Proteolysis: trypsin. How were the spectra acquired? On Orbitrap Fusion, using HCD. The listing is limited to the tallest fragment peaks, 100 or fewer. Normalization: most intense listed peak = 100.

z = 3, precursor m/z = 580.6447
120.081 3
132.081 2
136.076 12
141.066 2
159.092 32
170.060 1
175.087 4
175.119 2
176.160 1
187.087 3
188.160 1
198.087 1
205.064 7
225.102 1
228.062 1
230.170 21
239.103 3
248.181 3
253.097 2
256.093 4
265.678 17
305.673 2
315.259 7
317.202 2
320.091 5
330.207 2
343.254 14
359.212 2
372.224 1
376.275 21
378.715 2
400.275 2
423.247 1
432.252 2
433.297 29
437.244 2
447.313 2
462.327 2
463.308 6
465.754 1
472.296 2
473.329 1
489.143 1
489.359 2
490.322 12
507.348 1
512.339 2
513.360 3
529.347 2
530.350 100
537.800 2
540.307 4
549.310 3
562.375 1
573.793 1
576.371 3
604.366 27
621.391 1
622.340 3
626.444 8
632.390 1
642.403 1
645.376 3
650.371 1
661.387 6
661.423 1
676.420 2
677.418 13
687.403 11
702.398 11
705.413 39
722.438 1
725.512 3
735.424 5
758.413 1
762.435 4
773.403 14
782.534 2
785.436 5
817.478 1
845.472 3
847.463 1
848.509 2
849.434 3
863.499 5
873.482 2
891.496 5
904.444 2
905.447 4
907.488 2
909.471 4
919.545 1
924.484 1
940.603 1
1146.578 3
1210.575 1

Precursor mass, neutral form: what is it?
Evaluating 3 × (m/z − 1.00728) gives 1738.912 Da.

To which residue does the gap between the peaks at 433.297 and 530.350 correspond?
The distance between the peaks is 97.053, which fits the residue mass of proline (P), 97.053.

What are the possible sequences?
- [TMT6plex]-IFNTWM[Oxidation]GDPGK[TMT6plex] (0.99)

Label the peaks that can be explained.
376.275 y1, 433.297 y2, 530.350 y3, 265.678 y3^2+, 645.376 y4, 702.398 y5, 849.434 y6, 343.254 b1, 490.322 b2, 604.366 b3, 705.413 b4, 891.496 b5, 1210.575 b8, 512.339 y3-H2O, 785.436 y6-CH4SO, 687.403 b4-H2O, 873.482 b5-H2O, 1146.578 b8-CH4SO, 315.259 a1, 462.327 a2, 576.371 a3, 677.418 a4, 863.499 a5, 205.064 internal-M[Oxidation]G, 320.091 internal-M[Oxidation]GD, 120.081 imm F, 159.092 imm W, 230.170 whole tag

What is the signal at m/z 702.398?
That's y5 at m/z 702.398, in other words the last 5 residues (GDPGK), charge 1+.

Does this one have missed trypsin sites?
No site was missed.